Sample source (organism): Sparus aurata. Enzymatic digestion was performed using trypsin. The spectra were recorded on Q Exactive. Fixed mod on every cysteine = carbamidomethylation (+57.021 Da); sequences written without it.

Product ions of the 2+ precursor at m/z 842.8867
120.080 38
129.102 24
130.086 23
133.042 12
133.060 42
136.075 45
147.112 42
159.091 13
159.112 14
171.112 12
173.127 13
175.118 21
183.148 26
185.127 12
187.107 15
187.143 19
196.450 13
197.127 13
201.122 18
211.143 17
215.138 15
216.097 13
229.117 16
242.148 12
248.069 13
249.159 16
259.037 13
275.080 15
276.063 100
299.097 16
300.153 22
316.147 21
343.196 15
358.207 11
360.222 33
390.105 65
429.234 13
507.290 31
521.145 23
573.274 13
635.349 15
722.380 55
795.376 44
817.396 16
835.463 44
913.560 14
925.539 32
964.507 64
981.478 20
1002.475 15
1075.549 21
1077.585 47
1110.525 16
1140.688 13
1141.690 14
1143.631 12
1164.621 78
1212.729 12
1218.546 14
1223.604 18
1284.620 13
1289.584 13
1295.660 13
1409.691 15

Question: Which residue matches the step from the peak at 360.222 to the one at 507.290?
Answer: For a gap of 147.068, the match is phenylalanine (F), with residue mass 147.068.

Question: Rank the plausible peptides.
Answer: DCNMSLELSQFNVK
Certainty: firm
Not ruled out: none in contention

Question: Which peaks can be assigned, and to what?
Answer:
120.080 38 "Imm-F"
129.102 24 "y1-H2O"
130.086 23 "y1-NH3"
133.042 12 "Imm-C(cam)"
133.060 42 "?"
136.075 45 "?"
147.112 42 "y1"
159.091 13 "?"
159.112 14 "?"
171.112 12 "?"
173.127 13 "int. SL-CO"
175.118 21 "?"
183.148 26 "?"
185.127 12 "?"
187.107 15 "?"
187.143 19 "?"
196.450 13 "?"
197.127 13 "?"
201.122 18 "int. SL"
211.143 17 "?"
215.138 15 "?"
216.097 13 "int. SQ"
229.117 16 "?"
242.148 12 "?"
248.069 13 "a2"
249.159 16 "?"
259.037 13 "?"
275.080 15 "int. CN"
276.063 100 "b2"
299.097 16 "?"
300.153 22 "?"
316.147 21 "?"
343.196 15 "y3-NH3"
358.207 11 "?"
360.222 33 "y3"
390.105 65 "b3"
429.234 13 "?"
507.290 31 "y4"
521.145 23 "b4"
573.274 13 "?"
635.349 15 "y5"
722.380 55 "y6"
795.376 44 "?"
817.396 16 "?"
835.463 44 "y7"
913.560 14 "?"
925.539 32 "?"
964.507 64 "y8"
981.478 20 "?"
1002.475 15 "?"
1075.549 21 "?"
1077.585 47 "y9"
1110.525 16 "?"
1140.688 13 "?"
1141.690 14 "?"
1143.631 12 "?"
1164.621 78 "y10"
1212.729 12 "?"
1218.546 14 "?"
1223.604 18 "?"
1284.620 13 "?"
1289.584 13 "?"
1295.660 13 "y11"
1409.691 15 "y12"

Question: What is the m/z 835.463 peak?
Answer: Ion y7 is the peak at m/z 835.463: the last 7 residues (LSQFNVK), charge 1+.

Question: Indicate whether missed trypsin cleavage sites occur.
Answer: Count: 0.